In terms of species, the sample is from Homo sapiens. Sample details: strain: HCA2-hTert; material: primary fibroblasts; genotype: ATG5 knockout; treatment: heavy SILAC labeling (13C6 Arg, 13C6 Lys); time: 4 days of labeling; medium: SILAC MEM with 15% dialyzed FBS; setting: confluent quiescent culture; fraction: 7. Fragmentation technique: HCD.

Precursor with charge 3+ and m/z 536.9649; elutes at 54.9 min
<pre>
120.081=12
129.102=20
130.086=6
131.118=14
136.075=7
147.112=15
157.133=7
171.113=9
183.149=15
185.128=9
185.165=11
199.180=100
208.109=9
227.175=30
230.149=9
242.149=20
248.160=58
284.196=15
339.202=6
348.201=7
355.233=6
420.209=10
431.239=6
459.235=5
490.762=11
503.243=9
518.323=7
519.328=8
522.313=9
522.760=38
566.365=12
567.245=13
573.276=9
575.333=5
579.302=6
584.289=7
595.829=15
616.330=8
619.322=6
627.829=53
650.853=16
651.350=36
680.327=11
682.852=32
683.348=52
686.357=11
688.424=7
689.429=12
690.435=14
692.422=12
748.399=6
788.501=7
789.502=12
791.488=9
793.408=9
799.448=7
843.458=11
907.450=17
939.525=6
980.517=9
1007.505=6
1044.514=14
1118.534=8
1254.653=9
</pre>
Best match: ILQPIHNLLM(ox)GDTK (99%)
Modified residues: oxidation on M10; Formula: C71H121N19O21S; Bond coverage: 12 of 13; Protein: Catechol O-methyltransferase (COMT, P21964); Location: 42-55; Protein's organism: Homo sapiens
Ions assigned:
ion	m/z
y1 +K	147.112
y2 +T	248.160
y4 +GD	420.209
y5 +M(ox)	567.245
y6 +L	680.327
y7 +L	793.408
y8 +N	907.450
y9 +H	1044.514
y9 2+	522.760
y10 2+ +I	579.302
y11 +P	1254.653
y11 2+	627.829
y13 2+ +LQ	748.399
b2 +IL	227.175
b3 +Q	355.233
y1-H2O	129.102
y1-NH3	130.086
y2-H2O	230.149
y5-CH4SO	503.243
y6-CH4SO	616.330
y8-CH4SO	843.458
y9-CH4SO	980.517
y9-CH4SO 2+	490.762
y11-CH4SO 2+	595.829
y12-H2O 2+	682.852
y12-NH3 2+	683.348
b7-NH3	799.448
a2	199.180
int LQ	242.149
int LQP	339.202
int PIH	348.201
int PIHNL	575.333